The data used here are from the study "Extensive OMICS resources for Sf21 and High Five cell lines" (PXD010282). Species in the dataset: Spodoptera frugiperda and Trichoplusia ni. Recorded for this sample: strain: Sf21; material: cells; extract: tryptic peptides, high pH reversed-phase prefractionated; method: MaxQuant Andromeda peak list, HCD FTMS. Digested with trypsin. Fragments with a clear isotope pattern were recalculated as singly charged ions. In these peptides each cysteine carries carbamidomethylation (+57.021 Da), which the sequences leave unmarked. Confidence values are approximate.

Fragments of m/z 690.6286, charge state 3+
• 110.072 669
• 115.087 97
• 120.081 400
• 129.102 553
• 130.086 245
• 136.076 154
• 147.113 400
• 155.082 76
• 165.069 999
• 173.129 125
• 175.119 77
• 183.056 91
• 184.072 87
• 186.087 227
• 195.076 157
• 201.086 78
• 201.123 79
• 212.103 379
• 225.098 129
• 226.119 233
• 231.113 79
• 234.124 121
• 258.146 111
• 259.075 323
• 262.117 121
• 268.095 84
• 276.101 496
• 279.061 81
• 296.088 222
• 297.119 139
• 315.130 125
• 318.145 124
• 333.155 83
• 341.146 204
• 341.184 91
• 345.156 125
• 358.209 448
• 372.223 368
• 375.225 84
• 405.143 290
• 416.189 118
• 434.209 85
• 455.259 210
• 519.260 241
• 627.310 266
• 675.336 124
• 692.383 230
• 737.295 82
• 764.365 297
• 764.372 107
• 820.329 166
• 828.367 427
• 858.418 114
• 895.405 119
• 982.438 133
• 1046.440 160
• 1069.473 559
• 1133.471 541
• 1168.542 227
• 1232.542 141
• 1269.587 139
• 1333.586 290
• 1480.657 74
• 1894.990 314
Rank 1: M[+15.9949]QEANFTVSSMHGDM[+15.9949]PQK
Match probability: 99%
Modifications: oxidation on M1 and oxidation on M15
Formula: C84H132N24O31S3
Peak annotations: H immonium at 110.072, F immonium at 120.081, y1-H2O at 129.102, y1-NH3 at 130.086, y1 at 147.113, b2-CH4SO at 212.103, y2-NH3 at 258.146, b2-NH3 at 259.075, b2 at 276.101, internal EAN-H2O at 297.119, internal EAN at 315.130, internal ANF at 333.155, b3-CH4SO at 341.146, y3 at 372.223, b3 at 405.143, y4-CH4SO at 455.259, y4 at 519.260, y6-CH4SO at 627.310, b6 at 737.295, y7-CH4SO at 764.372, b7-H2O at 820.329, y7 at 828.367, y8-CH4SO at 895.405, y9-CH4SO at 982.438, y9 at 1046.440, y10-CH4SO at 1069.473, y10 at 1133.471, y11-CH4SO at 1168.542, y11 at 1232.542, y12-CH4SO at 1269.587, y12 at 1333.586, y13 at 1480.657